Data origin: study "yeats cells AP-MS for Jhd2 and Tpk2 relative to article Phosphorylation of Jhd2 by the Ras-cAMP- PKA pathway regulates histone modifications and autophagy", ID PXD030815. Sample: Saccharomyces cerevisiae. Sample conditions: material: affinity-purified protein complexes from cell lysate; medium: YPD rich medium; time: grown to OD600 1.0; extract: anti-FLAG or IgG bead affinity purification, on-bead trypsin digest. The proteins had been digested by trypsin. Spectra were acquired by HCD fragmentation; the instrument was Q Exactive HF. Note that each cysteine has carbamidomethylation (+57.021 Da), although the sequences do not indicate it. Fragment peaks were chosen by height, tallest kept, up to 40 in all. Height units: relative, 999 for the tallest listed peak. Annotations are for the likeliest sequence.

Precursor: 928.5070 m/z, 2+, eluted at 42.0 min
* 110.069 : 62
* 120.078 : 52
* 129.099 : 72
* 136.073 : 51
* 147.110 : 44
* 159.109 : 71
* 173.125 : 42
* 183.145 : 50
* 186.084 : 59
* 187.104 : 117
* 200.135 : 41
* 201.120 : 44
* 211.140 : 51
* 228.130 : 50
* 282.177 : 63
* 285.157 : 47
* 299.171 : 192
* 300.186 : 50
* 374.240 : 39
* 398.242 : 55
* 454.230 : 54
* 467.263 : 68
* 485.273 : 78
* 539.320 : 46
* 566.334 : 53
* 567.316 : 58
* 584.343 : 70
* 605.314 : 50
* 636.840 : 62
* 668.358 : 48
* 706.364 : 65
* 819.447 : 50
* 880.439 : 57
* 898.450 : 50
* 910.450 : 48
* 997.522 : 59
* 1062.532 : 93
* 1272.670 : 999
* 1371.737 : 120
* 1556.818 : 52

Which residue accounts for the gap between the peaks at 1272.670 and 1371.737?
A gap of 99.067 fits valine (V), residue mass 99.068.

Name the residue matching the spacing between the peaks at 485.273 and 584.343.
Difference 99.070, in line with valine (V) (residue mass 99.068).

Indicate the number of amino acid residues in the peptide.
17 residues long.

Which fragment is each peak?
[(605.314, "y(5)"), (706.364, "y(6)"), (819.447, "y(7)"), (1062.532, "y(9)"), (1272.670, "y(11)"), (636.840, "y(11)++"), (1371.737, "y(12)"), (1556.818, "y(14)"), (485.273, "b(5)"), (584.343, "b(6)"), (467.263, "b(5)-H2O"), (566.334, "b(6)-H2O"), (567.316, "b(6)-NH3"), (285.157, "int GQV"), (299.171, "int LGQ"), (398.242, "int VLGQ"), (454.230, "int PINE"), (668.358, "int PINELT")]

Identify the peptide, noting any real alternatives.
SVLGQVPINELTTEVEK
Estimated confidence: very high, 99%

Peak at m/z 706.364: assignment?
For m/z 706.364, the assignment is y(6): the last 6 residues (TTEVEK), charge 1+.

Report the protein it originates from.
Clathrin heavy chain (CHC1, P22137), residues 841 to 857.

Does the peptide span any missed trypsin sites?
No.